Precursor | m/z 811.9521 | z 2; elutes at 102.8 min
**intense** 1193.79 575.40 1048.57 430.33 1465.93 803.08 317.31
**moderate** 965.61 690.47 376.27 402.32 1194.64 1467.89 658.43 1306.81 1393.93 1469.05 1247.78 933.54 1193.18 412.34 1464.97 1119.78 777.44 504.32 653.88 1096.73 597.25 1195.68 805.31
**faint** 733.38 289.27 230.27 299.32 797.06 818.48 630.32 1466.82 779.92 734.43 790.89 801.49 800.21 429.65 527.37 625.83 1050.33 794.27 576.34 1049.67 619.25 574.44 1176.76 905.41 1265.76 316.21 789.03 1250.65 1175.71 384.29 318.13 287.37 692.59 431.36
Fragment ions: [(289.27, "a1"), (317.31, "b1"), (412.34, "y4-H2O"), (430.33, "y4"), (431.36, "y4 M+1"), (653.88, "y12++"), (690.47, "b4"), (801.49, "y8-NH3"), (803.08, "precursor-H2O++"), (818.48, "y8"), (933.54, "y9"), (1175.71, "b9-H2O"), (1176.76, "b9-NH3"), (1193.79, "b9"), (1194.64, "b9 M+1"), (1306.81, "y12")]
First choice: [+229.1629]-SFLIDTLSSGPTR
Confidence: highly likely, 90%
Competing matches: none
PTMs: a TMT 6/10/11-plex tag on the N-terminus
Molecular formula: C69[13C]4H120N17[15N]O23
Cleavages seen: 4 of 12
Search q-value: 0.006
Measured neutral mass: 1621.890 Da
Residues whose order the peaks leave open: F2-I4, T6-S9, G10-R13

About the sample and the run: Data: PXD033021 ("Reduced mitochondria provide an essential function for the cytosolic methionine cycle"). The sample analysed here came from Paratrimastix pyriformis. Experimental condition: material: cells; tmt channels: differential centrifugation subcellular fractions (LOPIT). Peptides were generated by digestion with trypsin. Note that the data were acquired on Orbitrap Fusion with CID fragmentation. Fragments were measured at unit resolution, so match them within 0.5 m/z.